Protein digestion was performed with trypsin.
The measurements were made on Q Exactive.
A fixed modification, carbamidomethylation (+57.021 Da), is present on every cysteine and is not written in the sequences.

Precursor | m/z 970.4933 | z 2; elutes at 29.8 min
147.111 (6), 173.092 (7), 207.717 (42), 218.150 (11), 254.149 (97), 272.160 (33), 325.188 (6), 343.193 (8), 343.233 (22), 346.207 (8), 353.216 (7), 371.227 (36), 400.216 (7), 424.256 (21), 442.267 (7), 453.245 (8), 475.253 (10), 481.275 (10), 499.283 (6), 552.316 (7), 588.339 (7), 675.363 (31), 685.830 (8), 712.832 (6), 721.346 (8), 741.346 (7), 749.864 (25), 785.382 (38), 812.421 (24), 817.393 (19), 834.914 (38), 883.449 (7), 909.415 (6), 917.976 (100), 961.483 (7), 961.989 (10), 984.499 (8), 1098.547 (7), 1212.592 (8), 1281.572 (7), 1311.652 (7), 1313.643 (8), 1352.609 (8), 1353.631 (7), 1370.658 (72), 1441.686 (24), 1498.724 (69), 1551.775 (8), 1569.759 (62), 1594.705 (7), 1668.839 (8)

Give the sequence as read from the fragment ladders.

The precursor at m/z 970.4933 with charge 2+ has a neutral mass of 1938.972 Da.

With water plus a proton (19.018) as the starting point, the y ladder from the C-terminus reads:
y1 147.111: +128.093 = K
y2 218.150: +71.039 = A
y3 346.207: +128.057 = Q
y4 475.253: +129.046 = E
y5 588.339: +113.086 = L/I
y6 675.363: +87.024 = S
y7 812.421: +137.058 = H
y8 883.449: +71.028 = A
y9 984.499: +101.050 = T
y10 1098.547: +114.048 = N
y11 1212.592: +114.045 = N
y12 1313.643: +101.051 = T
y13 1370.658: +57.015 = G
y14 1441.686: +71.028 = A
y15 1498.724: +57.038 = G
y16 1569.759: +71.035 = A
y17 1668.839: +99.080 = V
End of the y ladder to MH+: 271.14 = a gap (could be D + R, in either order)

b ions in order from the N-terminus, measured from a proton (1.007):
b2 173.092: +172.085 = a gap (could be A + T, in either order)
b3 272.160: +99.068 = V
b4 371.227: +99.067 = V
b5 442.267: +71.040 = A
b6 499.283: +57.016 = G

Sequence with mass gaps: <gap 172.085>VVAGAGTNNTAHSLEQAK. Read L as L or I.

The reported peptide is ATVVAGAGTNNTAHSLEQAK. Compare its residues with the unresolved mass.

AT accounts for the 172.085 gap (calc. 172.085).
The whole peptide comes to 1938.976 Da, against 1938.972 measured.

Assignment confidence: 0.99
Assigned peaks: y1 = 147.111, b2 = 173.092, y2 = 218.150, b3-H2O = 254.149, b3 = 272.160, a4 = 343.233, y3 = 346.207, b4-H2O = 353.216, b4 = 371.227, b5-H2O = 424.256, b5 = 442.267, y4 = 475.253, b6-H2O = 481.275, b6 = 499.283, b7-H2O = 552.316, y5 = 588.339, y6 = 675.363, y13(2+) = 685.830, y14-NH3(2+) = 712.832, y14(2+) = 721.346, y15-NH3(2+) = 741.346, y15(2+) = 749.864, y16(2+) = 785.382, y7 = 812.421, y17(2+) = 834.914, y8 = 883.449, parent-H2O(2+) = 961.483, parent-NH3(2+) = 961.989, y9 = 984.499, y10 = 1098.547, y11 = 1212.592, y12 = 1313.643, y13-NH3 = 1353.631, y13 = 1370.658, y14 = 1441.686, y15 = 1498.724, y16-H2O = 1551.775, y16 = 1569.759, y17 = 1668.839